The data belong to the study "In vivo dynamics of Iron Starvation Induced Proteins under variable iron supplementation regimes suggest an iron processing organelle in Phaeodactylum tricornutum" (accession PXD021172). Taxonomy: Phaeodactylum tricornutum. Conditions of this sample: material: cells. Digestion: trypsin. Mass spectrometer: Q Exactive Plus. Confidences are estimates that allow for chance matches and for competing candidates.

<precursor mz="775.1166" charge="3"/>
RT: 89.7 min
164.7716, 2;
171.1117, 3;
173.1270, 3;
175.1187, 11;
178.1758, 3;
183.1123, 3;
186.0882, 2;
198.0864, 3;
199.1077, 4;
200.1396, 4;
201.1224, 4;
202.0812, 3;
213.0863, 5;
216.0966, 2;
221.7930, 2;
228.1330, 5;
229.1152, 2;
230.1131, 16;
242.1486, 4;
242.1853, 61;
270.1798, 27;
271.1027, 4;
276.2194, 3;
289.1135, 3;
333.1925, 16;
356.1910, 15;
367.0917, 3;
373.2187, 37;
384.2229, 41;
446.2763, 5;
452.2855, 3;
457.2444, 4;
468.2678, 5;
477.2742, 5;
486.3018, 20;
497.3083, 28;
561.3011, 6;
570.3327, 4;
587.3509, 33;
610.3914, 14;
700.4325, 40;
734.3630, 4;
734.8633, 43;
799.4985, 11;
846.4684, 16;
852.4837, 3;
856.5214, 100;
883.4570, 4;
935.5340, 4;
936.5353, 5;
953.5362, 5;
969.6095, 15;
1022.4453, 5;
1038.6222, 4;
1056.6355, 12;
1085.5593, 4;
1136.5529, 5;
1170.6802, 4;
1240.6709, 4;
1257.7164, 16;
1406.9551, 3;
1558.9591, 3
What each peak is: y1 +R at 175.1187; y3 +PT at 373.2187; y4 +L at 486.3018; y5 +T at 587.3509; y6 +I at 700.4325; y7 +V at 799.4985; y8 +G at 856.5214; y9 +I at 969.6095; y10 +S at 1056.6355; y11 +N at 1170.6802; y12 +S at 1257.7164; b1 +(cam)-I at 171.1117; b2 +V at 270.1798; b3 +N at 384.2229; b4 +I at 497.3083; b5 +L at 610.3914; b7 +QN at 852.4837; b8 +T at 953.5362; y3-NH3 at 356.1910; y10-H2O at 1038.6222; y12-NH3 at 1240.6709; b8-H2O at 935.5340; a2 at 242.1853; internal-LS-CO at 173.1270; internal-LS-H2O at 183.1123; internal-NT-H2O at 198.0864; internal-PT at 199.1077; internal-NI-CO at 200.1396; internal-LS at 201.1224; internal-SN at 202.0812; internal-NT at 216.0966; internal-NI at 228.1330; internal-LQ at 242.1486; internal-SNS-H2O at 271.1027; internal-SNS at 289.1135
Best match: (cam)-IVNILQNTLSNSIGVITLPTR [90%]
Mods: carbamidomethylation on the N-terminus
Chemical formula: C102H179N29O32
Matched intensity: 76%
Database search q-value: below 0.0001
Source protein: Small ribosomal subunit protein uS10c (rps10, A0T0K7)
Location: 28-48
Species: Phaeodactylum tricornutum
Precursor neutral mass: 2322.328 Da
Order taken from the database: Q6-N7, P19-T20